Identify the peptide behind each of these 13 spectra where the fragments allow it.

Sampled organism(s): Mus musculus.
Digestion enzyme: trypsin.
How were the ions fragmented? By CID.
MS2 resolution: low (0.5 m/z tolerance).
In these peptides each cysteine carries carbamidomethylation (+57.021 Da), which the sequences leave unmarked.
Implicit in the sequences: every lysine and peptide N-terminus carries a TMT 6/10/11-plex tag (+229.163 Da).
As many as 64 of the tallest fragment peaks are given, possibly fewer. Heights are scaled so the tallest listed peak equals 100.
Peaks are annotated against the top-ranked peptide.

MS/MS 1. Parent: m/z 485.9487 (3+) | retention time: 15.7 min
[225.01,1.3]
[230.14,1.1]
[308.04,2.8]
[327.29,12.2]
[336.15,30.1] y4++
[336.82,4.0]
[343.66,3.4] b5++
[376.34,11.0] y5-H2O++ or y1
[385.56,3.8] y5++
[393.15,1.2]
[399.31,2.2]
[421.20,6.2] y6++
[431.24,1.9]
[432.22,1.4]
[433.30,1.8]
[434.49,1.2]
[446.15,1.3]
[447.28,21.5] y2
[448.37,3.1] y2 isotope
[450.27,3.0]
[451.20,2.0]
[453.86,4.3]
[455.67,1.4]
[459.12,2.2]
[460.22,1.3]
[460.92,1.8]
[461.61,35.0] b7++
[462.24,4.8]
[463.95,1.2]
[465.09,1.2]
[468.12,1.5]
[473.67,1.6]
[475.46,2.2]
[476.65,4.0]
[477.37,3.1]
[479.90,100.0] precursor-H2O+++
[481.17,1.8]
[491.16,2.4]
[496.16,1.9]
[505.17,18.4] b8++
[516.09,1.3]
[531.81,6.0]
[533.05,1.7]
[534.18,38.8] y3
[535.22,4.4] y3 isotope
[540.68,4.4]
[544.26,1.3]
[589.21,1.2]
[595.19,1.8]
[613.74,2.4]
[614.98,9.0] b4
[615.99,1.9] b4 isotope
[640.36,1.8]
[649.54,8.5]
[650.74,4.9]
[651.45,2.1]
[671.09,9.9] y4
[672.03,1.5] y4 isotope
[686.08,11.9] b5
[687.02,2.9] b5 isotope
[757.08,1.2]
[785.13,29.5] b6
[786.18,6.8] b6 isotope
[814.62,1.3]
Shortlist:
  GAQEAVHSAK, probability 0.99
Intensity explained: 75%; Backbone bonds with an ion: 5 of 9; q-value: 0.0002

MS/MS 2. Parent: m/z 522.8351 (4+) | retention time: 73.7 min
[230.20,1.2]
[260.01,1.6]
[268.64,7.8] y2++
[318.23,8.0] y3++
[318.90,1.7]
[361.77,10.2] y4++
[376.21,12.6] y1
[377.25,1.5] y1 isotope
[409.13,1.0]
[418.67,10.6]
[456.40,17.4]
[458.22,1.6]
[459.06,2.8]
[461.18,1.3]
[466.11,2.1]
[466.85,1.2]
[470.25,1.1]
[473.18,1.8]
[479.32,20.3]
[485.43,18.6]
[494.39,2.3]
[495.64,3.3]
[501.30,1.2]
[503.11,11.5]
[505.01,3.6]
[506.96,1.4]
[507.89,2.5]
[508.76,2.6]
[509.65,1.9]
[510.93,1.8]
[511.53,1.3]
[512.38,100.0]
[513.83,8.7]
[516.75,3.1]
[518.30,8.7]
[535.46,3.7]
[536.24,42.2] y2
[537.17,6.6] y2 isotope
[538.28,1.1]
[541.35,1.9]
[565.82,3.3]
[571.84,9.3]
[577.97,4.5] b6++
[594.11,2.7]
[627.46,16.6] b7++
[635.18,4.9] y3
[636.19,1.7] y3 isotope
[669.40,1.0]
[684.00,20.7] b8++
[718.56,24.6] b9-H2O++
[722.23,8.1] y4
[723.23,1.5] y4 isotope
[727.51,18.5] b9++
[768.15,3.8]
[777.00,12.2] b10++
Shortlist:
  KLININVLSVCK, probability 0.99
Intensity explained: 43%; Backbone bonds with an ion: 6 of 11; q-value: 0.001

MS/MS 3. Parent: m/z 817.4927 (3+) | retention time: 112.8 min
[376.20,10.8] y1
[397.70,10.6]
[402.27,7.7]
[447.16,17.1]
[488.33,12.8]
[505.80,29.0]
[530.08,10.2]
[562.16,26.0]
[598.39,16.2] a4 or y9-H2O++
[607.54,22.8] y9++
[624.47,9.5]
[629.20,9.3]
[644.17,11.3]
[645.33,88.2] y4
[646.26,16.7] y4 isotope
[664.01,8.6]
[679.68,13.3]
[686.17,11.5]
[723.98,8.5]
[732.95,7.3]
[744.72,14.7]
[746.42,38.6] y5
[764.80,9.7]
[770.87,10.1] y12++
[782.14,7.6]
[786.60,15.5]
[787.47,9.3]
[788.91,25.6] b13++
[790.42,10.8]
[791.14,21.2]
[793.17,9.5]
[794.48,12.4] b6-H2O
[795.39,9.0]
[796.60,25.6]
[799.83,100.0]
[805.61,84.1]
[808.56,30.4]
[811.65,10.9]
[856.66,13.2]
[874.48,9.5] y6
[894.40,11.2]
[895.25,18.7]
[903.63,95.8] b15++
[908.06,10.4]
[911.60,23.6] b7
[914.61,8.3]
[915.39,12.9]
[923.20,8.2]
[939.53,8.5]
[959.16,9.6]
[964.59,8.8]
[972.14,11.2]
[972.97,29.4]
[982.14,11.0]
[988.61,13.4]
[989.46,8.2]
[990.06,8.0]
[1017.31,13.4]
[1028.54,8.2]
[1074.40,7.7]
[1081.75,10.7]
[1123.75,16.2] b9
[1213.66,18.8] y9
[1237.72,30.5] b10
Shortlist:
  VPSLVSVVINPELQTPATK, probability 0.90
Intensity explained: 36%; Backbone bonds with an ion: 7 of 18; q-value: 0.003

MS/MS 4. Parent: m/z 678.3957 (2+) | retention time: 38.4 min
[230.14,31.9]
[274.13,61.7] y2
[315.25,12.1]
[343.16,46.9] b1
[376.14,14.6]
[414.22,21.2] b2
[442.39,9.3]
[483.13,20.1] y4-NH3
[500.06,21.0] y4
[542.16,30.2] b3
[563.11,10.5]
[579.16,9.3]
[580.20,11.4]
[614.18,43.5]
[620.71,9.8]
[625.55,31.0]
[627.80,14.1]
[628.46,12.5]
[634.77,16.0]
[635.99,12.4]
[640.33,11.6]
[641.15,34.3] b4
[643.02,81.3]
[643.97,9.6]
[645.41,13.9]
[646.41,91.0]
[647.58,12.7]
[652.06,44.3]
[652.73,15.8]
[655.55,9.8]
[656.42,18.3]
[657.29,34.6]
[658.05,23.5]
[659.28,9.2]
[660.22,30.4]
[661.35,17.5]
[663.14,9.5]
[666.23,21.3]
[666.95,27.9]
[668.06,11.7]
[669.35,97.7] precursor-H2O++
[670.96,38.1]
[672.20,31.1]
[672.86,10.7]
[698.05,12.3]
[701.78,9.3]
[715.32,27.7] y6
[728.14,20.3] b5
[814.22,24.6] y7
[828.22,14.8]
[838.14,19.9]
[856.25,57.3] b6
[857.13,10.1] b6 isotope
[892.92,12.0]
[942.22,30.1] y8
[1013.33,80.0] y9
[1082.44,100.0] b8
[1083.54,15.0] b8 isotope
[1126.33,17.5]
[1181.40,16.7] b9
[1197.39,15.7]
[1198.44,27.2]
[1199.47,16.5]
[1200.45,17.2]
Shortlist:
  LAQVSQPEVR, probability 0.99
Intensity explained: 42%; Backbone bonds with an ion: 8 of 9; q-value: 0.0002

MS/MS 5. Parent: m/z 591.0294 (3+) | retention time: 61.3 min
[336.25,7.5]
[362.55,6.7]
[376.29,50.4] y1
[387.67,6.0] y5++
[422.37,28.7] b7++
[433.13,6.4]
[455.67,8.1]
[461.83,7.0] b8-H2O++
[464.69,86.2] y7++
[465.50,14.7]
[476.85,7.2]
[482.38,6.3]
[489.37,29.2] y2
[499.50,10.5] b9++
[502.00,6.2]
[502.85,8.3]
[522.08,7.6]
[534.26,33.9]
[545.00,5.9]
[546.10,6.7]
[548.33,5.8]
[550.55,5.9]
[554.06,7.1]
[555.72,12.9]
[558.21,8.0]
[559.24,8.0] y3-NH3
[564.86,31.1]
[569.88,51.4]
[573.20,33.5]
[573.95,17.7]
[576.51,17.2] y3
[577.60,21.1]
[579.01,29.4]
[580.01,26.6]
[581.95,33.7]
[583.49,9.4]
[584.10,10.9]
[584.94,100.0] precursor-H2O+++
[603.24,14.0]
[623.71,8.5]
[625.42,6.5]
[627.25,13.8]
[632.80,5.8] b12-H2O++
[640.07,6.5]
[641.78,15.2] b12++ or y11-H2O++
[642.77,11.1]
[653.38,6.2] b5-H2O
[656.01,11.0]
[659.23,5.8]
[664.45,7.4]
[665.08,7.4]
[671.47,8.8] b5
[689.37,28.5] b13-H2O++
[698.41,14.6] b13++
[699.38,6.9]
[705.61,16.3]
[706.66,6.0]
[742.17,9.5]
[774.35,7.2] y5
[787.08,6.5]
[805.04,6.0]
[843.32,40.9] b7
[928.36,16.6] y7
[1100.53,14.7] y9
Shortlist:
  LGAVTATPGPTSLK, probability 0.99
Intensity explained: 47%; Backbone bonds with an ion: 6 of 13; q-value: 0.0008

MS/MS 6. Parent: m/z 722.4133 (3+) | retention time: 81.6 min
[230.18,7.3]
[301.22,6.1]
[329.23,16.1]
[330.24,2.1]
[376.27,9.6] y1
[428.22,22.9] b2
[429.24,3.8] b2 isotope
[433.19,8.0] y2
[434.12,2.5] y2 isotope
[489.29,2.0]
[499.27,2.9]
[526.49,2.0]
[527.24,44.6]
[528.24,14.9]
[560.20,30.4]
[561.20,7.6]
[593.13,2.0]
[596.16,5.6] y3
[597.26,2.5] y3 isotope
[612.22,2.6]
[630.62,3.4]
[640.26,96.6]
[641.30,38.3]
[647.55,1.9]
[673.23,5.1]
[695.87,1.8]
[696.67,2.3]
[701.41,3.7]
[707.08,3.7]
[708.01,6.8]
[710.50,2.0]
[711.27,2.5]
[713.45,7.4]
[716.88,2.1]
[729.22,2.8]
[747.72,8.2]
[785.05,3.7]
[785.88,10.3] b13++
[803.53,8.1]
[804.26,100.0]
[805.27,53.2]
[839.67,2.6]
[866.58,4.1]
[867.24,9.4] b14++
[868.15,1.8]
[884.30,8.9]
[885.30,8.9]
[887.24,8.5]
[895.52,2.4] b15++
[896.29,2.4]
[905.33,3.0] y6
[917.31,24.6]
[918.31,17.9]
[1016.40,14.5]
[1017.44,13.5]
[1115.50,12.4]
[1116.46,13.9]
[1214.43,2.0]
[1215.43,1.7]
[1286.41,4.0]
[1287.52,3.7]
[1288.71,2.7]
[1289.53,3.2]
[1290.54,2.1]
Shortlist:
  TPLSGPTVDYPVLYGK, probability 0.60
  ADSSGRVGKSGGSGAGK, probability 0.10

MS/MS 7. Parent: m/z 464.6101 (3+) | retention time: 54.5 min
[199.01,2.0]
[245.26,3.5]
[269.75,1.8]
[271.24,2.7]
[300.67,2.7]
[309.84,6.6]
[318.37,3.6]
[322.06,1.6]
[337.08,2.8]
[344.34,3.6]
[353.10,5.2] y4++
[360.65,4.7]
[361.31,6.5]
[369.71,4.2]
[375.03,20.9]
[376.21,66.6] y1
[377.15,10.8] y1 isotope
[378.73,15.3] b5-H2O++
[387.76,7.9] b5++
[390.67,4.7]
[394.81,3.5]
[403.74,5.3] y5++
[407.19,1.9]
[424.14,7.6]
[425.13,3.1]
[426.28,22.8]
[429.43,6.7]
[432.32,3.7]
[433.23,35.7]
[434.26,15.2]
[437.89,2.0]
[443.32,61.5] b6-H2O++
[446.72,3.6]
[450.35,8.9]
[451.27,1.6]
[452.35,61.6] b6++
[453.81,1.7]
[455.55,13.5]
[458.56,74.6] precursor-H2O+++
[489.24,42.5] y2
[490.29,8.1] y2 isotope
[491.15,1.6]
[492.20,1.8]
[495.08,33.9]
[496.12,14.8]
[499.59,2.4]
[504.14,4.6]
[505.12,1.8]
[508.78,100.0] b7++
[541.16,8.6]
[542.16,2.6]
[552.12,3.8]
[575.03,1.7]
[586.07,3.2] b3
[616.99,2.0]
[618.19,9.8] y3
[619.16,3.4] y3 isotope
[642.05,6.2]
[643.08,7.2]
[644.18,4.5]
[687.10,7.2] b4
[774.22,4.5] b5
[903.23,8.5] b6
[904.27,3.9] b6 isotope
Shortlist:
  EVQTSELK, probability 0.98
Intensity explained: 62%; Backbone bonds with an ion: 5 of 7; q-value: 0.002

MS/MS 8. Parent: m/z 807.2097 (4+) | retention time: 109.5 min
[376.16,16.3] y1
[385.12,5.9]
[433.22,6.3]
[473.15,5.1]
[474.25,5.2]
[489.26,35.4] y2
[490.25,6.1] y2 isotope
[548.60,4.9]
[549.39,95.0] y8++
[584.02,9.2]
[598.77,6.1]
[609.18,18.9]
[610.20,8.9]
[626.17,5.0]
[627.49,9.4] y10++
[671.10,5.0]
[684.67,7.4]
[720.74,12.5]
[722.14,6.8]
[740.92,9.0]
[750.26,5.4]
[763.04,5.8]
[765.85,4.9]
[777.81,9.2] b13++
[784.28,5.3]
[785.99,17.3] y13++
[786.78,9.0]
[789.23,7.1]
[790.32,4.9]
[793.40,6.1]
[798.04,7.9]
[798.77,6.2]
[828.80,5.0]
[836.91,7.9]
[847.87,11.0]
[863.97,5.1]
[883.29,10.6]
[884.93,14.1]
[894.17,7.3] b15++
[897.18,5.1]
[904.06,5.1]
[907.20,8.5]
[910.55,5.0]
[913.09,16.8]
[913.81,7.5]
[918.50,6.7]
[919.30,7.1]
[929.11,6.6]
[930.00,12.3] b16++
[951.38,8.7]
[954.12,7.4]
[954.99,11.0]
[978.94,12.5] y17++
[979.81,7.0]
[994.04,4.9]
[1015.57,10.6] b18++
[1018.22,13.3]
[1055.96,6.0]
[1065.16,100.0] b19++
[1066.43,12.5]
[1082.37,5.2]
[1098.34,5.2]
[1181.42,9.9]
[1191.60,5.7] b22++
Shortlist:
  TNIILLGDSIGDLTMADGVPGVQNILK, probability 0.99
Intensity explained: 46%; Backbone bonds with an ion: 11 of 26; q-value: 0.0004

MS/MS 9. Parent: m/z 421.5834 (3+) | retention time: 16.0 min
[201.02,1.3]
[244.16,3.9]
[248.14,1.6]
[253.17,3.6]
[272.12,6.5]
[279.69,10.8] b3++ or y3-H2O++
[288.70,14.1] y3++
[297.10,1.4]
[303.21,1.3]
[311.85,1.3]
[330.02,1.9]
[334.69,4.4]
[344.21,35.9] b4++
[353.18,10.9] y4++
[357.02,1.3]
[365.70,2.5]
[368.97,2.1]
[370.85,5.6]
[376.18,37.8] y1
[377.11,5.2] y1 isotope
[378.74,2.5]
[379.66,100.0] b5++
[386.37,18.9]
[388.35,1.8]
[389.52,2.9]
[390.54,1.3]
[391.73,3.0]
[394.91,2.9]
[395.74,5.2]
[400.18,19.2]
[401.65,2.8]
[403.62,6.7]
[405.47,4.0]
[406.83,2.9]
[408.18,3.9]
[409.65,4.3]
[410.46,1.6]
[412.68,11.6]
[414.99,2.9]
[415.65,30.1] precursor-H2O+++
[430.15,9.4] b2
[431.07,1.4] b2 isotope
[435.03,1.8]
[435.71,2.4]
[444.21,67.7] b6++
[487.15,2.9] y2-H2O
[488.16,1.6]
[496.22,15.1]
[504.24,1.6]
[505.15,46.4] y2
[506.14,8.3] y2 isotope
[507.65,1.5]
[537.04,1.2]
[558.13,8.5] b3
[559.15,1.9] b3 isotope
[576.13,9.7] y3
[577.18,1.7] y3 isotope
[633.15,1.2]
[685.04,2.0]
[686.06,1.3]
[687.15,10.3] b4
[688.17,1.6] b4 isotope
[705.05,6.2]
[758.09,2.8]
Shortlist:
  SLQEAEK, probability 0.50
  SIQEAEK, probability 0.50

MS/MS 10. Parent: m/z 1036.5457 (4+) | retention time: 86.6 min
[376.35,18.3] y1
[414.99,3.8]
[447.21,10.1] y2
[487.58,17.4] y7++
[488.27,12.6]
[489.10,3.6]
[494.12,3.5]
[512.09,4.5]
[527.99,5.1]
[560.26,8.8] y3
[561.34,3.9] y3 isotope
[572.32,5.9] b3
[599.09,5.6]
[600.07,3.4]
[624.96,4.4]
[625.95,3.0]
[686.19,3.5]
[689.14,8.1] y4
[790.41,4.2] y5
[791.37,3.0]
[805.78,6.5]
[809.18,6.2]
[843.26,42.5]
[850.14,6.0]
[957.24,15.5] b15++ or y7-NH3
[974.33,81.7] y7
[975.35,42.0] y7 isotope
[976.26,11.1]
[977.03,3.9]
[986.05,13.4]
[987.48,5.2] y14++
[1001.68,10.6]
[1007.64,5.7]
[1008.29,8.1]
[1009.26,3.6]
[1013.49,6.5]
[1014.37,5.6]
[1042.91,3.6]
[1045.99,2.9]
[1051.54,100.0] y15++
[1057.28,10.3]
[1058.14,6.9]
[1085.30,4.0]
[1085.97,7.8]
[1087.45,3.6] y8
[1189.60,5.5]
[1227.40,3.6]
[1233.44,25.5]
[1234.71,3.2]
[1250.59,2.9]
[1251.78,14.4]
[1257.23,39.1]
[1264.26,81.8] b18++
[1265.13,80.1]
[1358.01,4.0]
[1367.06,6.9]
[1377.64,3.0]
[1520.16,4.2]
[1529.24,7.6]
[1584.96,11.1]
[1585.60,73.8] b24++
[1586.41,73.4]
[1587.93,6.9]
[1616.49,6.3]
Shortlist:
  GWVLGPNNYYSFASQQQKPEDSTIPSTELAK, probability 0.90
Intensity explained: 48%; Backbone bonds with an ion: 11 of 30; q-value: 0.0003

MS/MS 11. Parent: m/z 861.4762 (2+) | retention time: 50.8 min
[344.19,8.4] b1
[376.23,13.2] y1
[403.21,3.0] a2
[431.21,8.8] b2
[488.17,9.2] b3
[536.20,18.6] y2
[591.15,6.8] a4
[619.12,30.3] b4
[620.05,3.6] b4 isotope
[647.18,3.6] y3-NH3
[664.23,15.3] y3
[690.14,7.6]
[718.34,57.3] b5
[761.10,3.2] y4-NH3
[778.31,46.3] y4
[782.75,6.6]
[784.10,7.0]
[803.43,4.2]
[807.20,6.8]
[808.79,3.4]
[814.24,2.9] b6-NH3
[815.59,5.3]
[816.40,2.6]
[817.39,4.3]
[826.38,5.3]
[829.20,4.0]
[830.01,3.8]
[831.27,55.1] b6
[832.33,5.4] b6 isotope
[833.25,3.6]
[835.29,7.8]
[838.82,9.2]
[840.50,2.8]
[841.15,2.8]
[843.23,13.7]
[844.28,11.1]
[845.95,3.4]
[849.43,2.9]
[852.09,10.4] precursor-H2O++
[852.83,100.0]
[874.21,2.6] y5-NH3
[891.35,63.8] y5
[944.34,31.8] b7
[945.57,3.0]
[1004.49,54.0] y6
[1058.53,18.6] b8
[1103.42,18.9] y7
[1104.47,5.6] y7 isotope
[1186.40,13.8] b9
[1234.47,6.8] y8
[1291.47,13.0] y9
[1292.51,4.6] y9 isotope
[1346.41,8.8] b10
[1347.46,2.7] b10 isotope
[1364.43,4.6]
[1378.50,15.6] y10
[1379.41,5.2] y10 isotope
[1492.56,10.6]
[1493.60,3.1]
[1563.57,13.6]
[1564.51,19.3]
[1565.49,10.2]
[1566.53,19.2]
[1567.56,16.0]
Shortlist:
  NSGMVILNQCK, probability 0.99
Intensity explained: 64%; Backbone bonds with an ion: 10 of 10; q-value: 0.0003

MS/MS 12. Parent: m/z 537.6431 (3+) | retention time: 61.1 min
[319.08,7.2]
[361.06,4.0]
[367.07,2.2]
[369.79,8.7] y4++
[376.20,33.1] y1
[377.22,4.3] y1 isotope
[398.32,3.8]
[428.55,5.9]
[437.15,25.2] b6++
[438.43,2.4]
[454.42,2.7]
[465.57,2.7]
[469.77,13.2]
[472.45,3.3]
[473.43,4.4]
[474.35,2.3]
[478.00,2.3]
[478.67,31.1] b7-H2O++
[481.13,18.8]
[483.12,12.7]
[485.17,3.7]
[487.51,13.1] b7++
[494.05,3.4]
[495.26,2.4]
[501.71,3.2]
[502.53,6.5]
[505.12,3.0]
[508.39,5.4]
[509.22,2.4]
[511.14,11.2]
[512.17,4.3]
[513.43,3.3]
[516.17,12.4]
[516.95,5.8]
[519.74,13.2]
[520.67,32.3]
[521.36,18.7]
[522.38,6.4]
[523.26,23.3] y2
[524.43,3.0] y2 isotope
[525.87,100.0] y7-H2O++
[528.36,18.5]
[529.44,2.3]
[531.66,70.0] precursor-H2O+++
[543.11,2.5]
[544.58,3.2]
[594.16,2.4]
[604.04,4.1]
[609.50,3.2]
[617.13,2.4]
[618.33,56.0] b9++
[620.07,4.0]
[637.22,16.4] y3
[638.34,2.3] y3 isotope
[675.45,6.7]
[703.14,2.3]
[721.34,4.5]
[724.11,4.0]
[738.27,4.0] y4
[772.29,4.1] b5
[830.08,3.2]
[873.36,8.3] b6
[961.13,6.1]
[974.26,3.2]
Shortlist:
  SLLNDTTNFK, probability 0.99
Intensity explained: 57%; Backbone bonds with an ion: 5 of 9; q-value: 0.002

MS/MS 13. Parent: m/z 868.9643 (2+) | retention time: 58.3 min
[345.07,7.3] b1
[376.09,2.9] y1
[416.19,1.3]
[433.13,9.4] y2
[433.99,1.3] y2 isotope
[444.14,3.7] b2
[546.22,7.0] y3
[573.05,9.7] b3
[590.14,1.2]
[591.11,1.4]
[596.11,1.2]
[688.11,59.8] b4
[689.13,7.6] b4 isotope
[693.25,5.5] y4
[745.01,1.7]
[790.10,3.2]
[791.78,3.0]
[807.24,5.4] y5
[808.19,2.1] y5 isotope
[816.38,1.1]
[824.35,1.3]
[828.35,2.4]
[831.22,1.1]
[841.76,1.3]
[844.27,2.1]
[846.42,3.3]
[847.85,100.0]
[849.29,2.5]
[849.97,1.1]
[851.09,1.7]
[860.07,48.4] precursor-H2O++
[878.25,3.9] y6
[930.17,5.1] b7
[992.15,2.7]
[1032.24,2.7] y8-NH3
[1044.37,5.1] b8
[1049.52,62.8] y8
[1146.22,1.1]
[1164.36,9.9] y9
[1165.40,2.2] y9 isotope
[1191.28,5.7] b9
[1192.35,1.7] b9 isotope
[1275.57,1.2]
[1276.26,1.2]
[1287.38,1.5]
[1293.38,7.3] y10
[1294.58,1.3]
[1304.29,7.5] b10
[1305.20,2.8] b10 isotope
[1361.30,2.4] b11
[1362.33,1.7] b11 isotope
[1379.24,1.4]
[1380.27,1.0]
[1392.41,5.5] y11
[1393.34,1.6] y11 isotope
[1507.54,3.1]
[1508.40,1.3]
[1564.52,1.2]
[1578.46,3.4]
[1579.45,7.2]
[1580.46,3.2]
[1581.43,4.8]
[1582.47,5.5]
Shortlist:
  DVEDGNANFLGK, probability 0.99
Intensity explained: 63%; Backbone bonds with an ion: 10 of 11; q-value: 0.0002